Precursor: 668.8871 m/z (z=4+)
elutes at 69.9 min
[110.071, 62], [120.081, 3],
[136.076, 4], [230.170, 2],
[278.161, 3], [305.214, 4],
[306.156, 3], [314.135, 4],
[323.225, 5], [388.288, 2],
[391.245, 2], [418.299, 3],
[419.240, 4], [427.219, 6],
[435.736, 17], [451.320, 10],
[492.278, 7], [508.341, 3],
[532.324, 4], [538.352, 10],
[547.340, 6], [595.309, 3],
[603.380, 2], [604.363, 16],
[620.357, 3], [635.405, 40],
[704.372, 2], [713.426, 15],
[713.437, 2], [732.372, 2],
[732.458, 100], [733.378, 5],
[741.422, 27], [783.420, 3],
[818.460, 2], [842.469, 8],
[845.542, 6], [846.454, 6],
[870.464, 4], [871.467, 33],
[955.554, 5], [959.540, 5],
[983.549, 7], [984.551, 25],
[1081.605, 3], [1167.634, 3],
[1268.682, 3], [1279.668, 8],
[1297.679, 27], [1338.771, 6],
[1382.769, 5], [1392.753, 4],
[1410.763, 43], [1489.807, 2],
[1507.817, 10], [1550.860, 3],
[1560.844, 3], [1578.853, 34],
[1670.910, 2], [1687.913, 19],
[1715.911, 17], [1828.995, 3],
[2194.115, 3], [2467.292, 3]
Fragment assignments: y1 +K(tmtpro) at 451.320 | y2 +S at 538.352 | y3 +P at 635.405 | y4 +P at 732.458 | y5 +L at 845.542 | b1 +(tmtpro)-L at 418.299 | b2 +E at 547.340 | b3 +G at 604.363 | b4 +H at 741.422 | b5 +E at 870.464 | b5++ at 435.736 | b6 +L at 983.549 | b6++ at 492.278 | b8 +PS at 1167.634 | a4 at 713.426 | a5 at 842.469 | a6 at 955.554 | int. PAH at 306.156 | int. PSE at 314.135 | int. LPAH at 419.240 | int. ELPS at 427.219 | int. PAHLL at 532.324 | int. PSELPA at 595.309 | H immonium at 110.071 | intact tag at 305.214
Suggested sequence: (tmtpro)-LEGHELPSELPAHLLPPSK(tmtpro)
Reliability: confident, 99%
Other candidates: n/a
Modifications: a TMTpro tag on the N-terminus and a TMTpro tag on K19 | Monoisotopic mass: 2671.5194 Da | Bond coverage: 12 of 18 | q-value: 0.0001 | Protein match: EH domain-containing protein 3 (Ehd3, Q8R491) | Neutral mass: 2671.519 Da | Order not fixed by the main ion series: P7-S8, E9-L14

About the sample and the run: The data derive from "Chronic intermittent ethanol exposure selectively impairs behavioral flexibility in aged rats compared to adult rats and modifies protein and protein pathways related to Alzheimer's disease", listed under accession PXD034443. The origin of the sample is Rattus norvegicus. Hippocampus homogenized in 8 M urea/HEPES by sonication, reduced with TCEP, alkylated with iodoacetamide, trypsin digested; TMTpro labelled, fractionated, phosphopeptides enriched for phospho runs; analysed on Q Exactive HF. Protease used: trypsin. Acquisition instrument: Q Exactive HF.